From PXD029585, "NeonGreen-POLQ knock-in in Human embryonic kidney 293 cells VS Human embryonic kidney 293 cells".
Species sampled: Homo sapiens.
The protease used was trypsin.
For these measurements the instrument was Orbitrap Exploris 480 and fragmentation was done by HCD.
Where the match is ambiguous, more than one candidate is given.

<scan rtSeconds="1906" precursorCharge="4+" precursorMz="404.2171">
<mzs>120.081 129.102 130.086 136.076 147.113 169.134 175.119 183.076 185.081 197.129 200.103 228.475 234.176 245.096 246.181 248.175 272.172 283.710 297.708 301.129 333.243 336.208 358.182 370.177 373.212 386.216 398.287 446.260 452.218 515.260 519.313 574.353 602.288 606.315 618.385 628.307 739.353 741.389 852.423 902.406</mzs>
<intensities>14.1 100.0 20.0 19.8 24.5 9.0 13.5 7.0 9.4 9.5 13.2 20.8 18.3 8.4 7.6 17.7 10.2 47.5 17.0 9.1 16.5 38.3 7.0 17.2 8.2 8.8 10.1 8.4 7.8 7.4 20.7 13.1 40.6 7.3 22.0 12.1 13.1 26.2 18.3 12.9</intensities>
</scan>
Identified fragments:
- 602.288: y5
- 136.076: Imm-Y
- 370.177: y6++
- 175.119: y1
- 739.353: y6
- 902.406: y7
- 272.172: y2
- 386.216: y3
- 515.260: y4
- 606.315: b10-NH3++
- 358.182: internal PM[Oxidation]L
Sequence: LKPM[Oxidation]LIYHSENPR
ID confidence: 99%
Other candidates: none
Molecular formula: C72H116N20O20S
Monoisotopic mass: 1612.8395 Da
Explained intensity: 22%
Cleavages seen: 7 of 12
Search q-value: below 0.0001
From protein: Tigger transposable element-derived protein 1 (TIGD1, Q96MW7)
Protein positions: 233-245
Species: Homo sapiens
Measured neutral mass: 1612.839 Da
Order taken from the database: L1-I6